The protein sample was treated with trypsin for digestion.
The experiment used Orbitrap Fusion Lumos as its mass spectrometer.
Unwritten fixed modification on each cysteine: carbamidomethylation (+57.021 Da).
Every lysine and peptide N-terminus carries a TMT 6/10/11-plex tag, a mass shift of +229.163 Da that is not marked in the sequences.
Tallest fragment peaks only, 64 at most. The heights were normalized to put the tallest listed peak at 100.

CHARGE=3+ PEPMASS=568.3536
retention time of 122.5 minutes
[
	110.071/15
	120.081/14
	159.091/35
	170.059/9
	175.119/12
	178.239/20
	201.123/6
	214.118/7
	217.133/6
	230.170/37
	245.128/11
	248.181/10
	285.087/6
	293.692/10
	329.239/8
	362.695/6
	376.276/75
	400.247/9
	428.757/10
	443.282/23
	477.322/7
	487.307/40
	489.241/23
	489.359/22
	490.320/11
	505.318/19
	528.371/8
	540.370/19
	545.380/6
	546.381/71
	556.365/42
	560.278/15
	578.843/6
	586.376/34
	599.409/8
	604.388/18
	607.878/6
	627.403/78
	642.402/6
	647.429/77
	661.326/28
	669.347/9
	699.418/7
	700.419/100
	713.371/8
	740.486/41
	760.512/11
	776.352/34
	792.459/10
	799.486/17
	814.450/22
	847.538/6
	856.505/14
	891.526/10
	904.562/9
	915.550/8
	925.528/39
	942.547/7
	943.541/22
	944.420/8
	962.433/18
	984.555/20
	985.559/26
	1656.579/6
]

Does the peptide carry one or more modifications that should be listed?
No.

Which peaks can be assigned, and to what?
y1 at 376.28; y2 at 489.36; y3 at 546.38; y4 at 647.43; y5 at 760.51; y6 at 847.54; y7 at 904.56; b3 at 487.31; b4 at 586.38; b5 at 700.42; b6 at 799.49; b7 at 856.51; b8 at 943.54; y3-18 at 528.37; b8-18 at 925.53; a8 at 915.55; int. SI at 201.12; int. VN at 214.12; cleaved tag at 230.17

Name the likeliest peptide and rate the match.
GSIVNVGSITGLK [firm]

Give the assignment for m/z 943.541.
You are looking at b8 at m/z 943.541, which corresponds to the first 8 residues (GSIVNVGS), charge 1+.

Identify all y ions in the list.
y1, y2, y3, y4, y5, y6 and y7.

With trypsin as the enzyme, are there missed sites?
There are none.

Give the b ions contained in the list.
b3, b4, b5, b6, b7 and b8.